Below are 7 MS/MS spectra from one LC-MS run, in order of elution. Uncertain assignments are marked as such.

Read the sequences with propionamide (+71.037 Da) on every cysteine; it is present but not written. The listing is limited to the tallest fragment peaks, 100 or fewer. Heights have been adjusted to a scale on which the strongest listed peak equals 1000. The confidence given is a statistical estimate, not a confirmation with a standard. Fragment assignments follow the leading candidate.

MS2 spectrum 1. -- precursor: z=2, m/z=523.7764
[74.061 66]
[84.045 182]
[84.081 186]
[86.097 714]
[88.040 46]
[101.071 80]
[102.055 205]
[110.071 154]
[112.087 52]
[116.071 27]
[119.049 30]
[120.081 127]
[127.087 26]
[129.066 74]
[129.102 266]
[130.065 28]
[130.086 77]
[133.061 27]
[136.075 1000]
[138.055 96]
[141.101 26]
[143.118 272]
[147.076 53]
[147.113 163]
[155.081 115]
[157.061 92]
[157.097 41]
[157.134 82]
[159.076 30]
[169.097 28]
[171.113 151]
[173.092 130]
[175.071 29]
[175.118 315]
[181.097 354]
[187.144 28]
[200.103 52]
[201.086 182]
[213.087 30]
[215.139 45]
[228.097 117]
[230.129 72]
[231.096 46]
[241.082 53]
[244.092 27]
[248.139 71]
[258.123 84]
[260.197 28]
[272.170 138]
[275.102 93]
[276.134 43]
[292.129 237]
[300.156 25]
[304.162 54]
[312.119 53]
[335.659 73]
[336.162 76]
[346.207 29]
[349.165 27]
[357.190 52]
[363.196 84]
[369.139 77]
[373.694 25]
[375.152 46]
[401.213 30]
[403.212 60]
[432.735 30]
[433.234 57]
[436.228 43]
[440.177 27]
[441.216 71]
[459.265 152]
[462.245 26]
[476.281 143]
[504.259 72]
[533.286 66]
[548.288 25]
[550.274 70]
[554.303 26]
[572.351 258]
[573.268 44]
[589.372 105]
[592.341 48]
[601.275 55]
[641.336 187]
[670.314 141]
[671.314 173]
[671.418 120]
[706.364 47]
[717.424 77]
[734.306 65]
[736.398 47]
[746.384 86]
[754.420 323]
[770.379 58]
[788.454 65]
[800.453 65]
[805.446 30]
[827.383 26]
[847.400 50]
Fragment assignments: 175.118: y(1); 363.196: y(3); 476.281: y(4); 589.372: y(5); 717.424: y(7); 788.454: y(8); 459.265: y(9) 2+; 572.351: y(5)-NH3; 241.082: b(2)-H2O; 312.119: b(3)-H2O; 369.139: b(4)-H2O; 440.177: b(5)-H2O; 102.055: a(1); 231.096: a(2); 200.103: int. AGA; 74.061: immonium T; 84.045: immonium E-H2O; 86.097: immonium L/I; 112.087: immonium R-NH3
Candidates, best first:
#1 EEAGAIISTR (prob. 0.95)
Likely interfering peptide: YQLSIHER [z=2] - 292.129: b(2); 304.162: y(2); 441.216: y(3); 554.303: y(4); 641.336: y(5); 754.420: y(6)

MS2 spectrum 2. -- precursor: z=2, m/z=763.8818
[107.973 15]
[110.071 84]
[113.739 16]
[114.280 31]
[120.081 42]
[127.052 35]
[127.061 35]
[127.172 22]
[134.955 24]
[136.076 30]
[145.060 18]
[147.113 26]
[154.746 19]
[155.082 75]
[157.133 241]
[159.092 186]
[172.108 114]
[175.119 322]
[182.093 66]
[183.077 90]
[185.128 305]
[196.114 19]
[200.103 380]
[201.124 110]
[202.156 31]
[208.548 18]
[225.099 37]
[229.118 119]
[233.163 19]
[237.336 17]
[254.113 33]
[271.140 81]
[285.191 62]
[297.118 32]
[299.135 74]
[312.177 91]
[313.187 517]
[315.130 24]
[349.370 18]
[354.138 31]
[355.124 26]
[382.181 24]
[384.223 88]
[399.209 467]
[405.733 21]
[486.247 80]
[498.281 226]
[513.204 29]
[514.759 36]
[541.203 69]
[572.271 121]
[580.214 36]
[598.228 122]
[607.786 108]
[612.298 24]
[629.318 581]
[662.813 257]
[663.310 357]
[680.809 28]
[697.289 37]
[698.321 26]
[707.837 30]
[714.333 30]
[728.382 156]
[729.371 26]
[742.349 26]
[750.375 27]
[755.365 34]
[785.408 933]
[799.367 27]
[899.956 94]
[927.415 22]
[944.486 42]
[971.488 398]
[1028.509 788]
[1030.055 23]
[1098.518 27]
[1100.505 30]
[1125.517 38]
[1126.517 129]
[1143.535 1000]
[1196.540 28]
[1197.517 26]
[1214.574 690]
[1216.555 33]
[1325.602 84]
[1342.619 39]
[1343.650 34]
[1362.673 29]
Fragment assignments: 175.119: y(1); 312.177: y(2); 399.209: y(3); 498.281: y(4); 629.318: y(5); 728.382: y(6); 785.408: y(7); 971.488: y(8); 486.247: y(8) 2+; 1028.509: y(9); 514.759: y(9) 2+; 1143.535: y(10); 572.271: y(10) 2+; 1214.574: y(11); 607.786: y(11) 2+; 1342.619: y(12); 185.128: b(2); 313.187: b(3); 384.223: b(4); 742.349: b(7); 799.367: b(8); 382.181: y(3)-NH3; 612.298: y(5)-NH3; 1125.517: y(10)-H2O; 1126.517: y(10)-NH3; 1325.602: y(12)-NH3; 662.813: y(12)-H2O 2+; 663.310: y(12)-NH3 2+; 157.133: a(2); 285.191: a(3); 755.365: prec-NH3 2+; 172.108: int. AQ-CO; 200.103: int. AQ; 225.099: int. SH; 271.140: int. AQA; 315.130: int. QAN[Deamidated]; 110.071: immonium H; 159.092: immonium W
Candidates, best first:
#1 LAQAN[Deamidated]GWGVMVSHR (prob. 0.99)

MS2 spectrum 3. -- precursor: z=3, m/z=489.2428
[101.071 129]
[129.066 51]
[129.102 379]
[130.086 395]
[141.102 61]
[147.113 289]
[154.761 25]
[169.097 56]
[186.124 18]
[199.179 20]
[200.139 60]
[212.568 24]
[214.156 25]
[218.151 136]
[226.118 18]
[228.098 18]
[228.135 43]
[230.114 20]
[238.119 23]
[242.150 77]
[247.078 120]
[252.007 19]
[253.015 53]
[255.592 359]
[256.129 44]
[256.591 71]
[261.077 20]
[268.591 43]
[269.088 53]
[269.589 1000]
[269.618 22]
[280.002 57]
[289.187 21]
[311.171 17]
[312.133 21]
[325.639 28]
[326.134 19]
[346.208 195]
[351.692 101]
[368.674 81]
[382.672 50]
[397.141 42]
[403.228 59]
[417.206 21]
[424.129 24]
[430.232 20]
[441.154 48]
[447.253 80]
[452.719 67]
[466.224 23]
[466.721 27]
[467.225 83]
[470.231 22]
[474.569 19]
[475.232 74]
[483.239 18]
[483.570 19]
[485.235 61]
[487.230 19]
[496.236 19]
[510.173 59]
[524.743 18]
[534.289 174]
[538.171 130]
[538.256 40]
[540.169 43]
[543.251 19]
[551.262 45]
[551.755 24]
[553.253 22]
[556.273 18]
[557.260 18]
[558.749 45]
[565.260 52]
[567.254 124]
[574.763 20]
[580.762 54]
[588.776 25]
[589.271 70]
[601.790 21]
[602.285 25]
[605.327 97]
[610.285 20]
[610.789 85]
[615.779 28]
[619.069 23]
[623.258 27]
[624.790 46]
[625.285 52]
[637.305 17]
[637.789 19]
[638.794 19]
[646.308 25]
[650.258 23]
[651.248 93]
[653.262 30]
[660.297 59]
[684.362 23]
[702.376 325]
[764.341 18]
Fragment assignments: nothing assigned
Candidates, best first: unidentified

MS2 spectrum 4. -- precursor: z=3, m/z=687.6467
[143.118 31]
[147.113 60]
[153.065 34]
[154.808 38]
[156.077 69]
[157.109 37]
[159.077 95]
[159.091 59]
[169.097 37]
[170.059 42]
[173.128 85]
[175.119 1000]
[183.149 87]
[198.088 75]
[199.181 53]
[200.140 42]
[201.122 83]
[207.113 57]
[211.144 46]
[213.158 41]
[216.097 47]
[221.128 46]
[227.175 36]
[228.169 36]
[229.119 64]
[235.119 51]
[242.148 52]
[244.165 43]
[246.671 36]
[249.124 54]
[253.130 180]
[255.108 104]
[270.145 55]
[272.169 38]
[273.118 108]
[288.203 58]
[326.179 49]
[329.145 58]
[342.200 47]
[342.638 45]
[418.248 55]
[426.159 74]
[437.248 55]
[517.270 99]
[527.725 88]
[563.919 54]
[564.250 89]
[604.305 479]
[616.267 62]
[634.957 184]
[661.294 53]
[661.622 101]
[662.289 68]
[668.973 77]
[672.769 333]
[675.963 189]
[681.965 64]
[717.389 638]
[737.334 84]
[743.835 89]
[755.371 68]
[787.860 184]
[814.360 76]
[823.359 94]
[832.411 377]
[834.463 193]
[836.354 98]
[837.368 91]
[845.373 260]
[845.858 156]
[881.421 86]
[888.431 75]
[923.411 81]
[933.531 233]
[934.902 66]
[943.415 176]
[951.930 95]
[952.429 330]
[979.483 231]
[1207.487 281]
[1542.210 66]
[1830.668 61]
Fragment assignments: nothing assigned
Candidates, best first: unidentified

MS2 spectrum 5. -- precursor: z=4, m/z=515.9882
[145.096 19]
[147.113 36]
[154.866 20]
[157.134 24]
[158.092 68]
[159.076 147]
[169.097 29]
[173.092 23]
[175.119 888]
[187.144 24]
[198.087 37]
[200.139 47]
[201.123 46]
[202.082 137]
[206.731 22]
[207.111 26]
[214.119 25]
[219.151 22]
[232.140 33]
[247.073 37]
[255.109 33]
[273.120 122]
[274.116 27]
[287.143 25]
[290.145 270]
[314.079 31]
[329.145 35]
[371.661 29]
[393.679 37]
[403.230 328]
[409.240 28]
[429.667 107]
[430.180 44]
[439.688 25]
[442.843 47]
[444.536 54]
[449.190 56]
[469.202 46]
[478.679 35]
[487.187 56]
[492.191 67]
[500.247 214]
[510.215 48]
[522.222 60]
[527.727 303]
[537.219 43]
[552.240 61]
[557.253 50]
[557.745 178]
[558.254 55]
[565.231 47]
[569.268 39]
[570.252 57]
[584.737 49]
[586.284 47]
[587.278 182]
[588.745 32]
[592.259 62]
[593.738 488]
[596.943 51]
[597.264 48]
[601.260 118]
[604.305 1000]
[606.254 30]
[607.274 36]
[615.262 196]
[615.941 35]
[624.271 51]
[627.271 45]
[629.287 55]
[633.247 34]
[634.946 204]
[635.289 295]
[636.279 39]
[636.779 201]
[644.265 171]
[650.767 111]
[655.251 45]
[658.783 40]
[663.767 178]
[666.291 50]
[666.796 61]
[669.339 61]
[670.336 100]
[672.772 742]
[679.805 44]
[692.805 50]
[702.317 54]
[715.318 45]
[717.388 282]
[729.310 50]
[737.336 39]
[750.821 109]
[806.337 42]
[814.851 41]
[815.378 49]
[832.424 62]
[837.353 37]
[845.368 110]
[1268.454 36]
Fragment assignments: 175.119: y(1); 290.145: y(2); 403.230: y(3); 604.305: y(5); 717.388: y(6); 737.336: y(14) 2+; 845.368: y(16) 2+; 159.076: b(2); 273.120: b(4); 158.092: y(1)-NH3; 500.247: y(4)-NH3; 607.274: y(11)-NH3 2+; 198.087: b(3)-H2O; 255.109: b(4)-H2O; 469.202: b(6)-H2O; 570.252: b(7)-H2O; 214.119: int. GGV; 329.145: int. GGVD
Candidates, best first:
#1 GTGGVDTAATGGVFDISNLDR + a potassium ion in place of a proton (+37.956 Da) (site open) (prob. 0.90)

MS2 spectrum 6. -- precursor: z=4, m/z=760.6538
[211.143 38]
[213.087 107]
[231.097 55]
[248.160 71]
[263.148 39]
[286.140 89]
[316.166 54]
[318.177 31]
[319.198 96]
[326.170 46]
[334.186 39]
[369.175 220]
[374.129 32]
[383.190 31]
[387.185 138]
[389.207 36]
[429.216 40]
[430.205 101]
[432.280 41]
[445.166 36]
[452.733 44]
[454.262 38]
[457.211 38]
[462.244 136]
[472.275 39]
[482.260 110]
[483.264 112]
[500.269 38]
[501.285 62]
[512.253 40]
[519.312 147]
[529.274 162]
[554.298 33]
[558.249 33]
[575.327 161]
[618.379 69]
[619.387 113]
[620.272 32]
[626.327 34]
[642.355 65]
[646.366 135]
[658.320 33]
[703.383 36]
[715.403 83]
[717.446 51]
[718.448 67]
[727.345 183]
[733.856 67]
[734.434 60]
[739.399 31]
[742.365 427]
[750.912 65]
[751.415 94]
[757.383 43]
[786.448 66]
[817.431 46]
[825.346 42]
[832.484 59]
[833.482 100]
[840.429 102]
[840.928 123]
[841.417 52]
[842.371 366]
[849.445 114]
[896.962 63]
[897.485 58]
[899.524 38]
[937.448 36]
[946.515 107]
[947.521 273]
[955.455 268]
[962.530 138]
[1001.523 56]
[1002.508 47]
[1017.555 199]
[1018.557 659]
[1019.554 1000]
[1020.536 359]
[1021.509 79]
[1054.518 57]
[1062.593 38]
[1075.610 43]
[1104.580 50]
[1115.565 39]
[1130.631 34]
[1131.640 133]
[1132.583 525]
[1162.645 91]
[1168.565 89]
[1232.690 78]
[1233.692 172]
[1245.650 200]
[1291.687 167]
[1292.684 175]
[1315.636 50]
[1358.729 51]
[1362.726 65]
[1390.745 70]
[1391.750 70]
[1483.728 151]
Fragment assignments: nothing assigned
Candidates, best first: unknown

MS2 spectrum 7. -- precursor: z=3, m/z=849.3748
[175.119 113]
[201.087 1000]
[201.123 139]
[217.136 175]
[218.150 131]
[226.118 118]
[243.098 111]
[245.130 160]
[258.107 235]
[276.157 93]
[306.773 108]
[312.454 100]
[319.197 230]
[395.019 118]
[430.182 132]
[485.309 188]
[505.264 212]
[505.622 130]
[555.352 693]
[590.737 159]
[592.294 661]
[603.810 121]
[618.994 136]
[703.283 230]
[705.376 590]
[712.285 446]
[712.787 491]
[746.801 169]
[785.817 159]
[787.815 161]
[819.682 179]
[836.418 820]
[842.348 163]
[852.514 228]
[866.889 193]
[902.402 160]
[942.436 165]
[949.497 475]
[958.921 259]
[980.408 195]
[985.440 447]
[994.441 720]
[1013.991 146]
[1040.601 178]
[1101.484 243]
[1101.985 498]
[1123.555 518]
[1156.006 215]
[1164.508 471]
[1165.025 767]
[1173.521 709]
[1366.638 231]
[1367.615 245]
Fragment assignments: 218.150: y(2); 319.197: y(3); 505.264: y(5); 592.294: y(6); 705.376: y(7); 836.418: y(8); 949.497: y(9); 1123.555: y(10); 1366.638: y(13); 958.921: y(18) 2+; 994.441: y(19) 2+; 1101.484: y(21) 2+; 1173.521: y(23) 2+; 201.087: b(2); 258.107: b(3); 201.123: y(2)-NH3; 985.440: y(19)-H2O 2+; 1164.508: y(23)-H2O 2+; 217.136: int. IM-CO; 245.130: int. IM; 1101.985: y(21) 2+ isotope
Candidates, best first:
#1 AEGSDVANAVLDGADCIMLSGETAK plus a calcium ion in place of two protons (+37.947 Da), site not determined (prob. 0.90)

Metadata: The sample analysed here came from Homo sapiens. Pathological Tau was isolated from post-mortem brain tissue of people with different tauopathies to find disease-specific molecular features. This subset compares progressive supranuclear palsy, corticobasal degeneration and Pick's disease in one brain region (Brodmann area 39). The proteins underwent trypsin digestion. For these measurements the instrument was Q Exactive HF and fragmentation was done by HCD.